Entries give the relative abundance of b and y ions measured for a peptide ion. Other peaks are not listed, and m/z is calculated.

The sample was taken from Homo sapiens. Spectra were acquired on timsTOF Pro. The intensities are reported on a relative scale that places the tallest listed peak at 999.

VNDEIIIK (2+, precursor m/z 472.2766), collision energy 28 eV
329.146 = 311 <b(3)>
373.281 = 475 <y(3)>
486.365 = 513 <y(4)>
615.408 = 284 <y(5)>
684.356 = 535 <b(6)>
730.435 = 999 <y(6)>
844.477 = 715 <y(7)>

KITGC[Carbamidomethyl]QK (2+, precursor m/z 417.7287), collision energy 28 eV
242.186 = 281 <b(2)>
343.234 = 259 <b(3)>
400.255 = 153 <b(4)>
435.202 = 216 <y(3)>
492.223 = 510 <y(4)>
593.271 = 999 <y(5)>
688.345 = 408 <b(6)>
706.355 = 173 <y(6)>

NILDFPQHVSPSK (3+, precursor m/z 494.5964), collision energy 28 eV
418.230 = 504 <y(4)>
440.238 = 747 <y(8)²⁺>
517.298 = 764 <y(5)>
576.296 = 856 <b(10)²⁺>
654.357 = 638 <y(6)>
879.468 = 999 <y(8)>
1026.537 = 831 <y(9)>

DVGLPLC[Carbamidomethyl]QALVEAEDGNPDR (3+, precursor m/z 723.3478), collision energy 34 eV
272.124 = 999 <b(3)>
337.149 = 258 <y(6)²⁺>
387.199 = 210 <y(3)>
501.242 = 264 <y(4)>
558.263 = 222 <y(5)>
595.345 = 111 <b(6)>
607.786 = 399 <y(11)²⁺>
673.290 = 243 <y(6)>
802.333 = 291 <y(7)>
873.370 = 264 <y(8)>
883.434 = 234 <b(8)>
892.418 = 390 <y(16)²⁺>
954.471 = 153 <b(9)>
1002.412 = 162 <y(9)>
1067.555 = 117 <b(10)>
1101.481 = 153 <y(10)>
1285.602 = 183 <y(12)>

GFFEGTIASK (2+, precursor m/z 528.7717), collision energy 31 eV
205.097 = 183 <b(2)>
234.145 = 219 <y(2)>
305.182 = 173 <y(3)>
352.166 = 185 <b(3)>
418.266 = 389 <y(4)>
481.208 = 121 <b(4)>
519.314 = 187 <y(5)>
538.230 = 171 <b(5)>
576.335 = 999 <y(6)>
639.277 = 175 <b(6)>
705.378 = 926 <y(7)>
852.446 = 443 <y(8)>

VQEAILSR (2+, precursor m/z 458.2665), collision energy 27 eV
357.177 = 360 <b(3)>
375.235 = 311 <y(3)>
488.319 = 281 <y(4)>
559.356 = 437 <y(5)>
688.399 = 764 <y(6)>
741.414 = 36 <b(7)>
816.457 = 999 <y(7)>

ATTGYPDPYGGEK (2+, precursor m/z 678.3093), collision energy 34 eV
331.161 = 514 <b(4)>
333.177 = 442 <y(3)>
390.198 = 317 <y(4)>
494.225 = 408 <b(5)>
553.262 = 394 <y(5)>
650.314 = 749 <y(6)>
706.304 = 125 <b(7)>
765.341 = 183 <y(7)>
862.394 = 999 <y(8)>
1025.457 = 447 <y(9)>
1082.479 = 250 <y(10)>
1183.527 = 365 <y(11)>

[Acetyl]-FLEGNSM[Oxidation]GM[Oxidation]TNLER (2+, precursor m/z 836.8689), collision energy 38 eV
304.162 = 521 <y(2)>
531.289 = 492 <y(4)>
779.372 = 906 <y(6)>
836.393 = 371 <y(7)>
837.345 = 428 <b(7)>
1142.449 = 663 <b(10)>
1184.503 = 999 <y(10)>
1370.568 = 392 <y(12)>

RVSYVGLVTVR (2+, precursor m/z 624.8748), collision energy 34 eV
274.187 = 617 <y(2)>
474.303 = 389 <y(4)>
506.272 = 999 <b(4)>
587.388 = 524 <y(5)>
644.409 = 475 <y(6)>
662.362 = 351 <b(6)>
743.477 = 154 <y(7)>
775.446 = 863 <b(7)>
874.515 = 450 <b(8)>
906.541 = 524 <y(8)>
975.562 = 173 <b(9)>
993.573 = 771 <y(9)>
1074.631 = 555 <b(10)>
1092.641 = 339 <y(10)>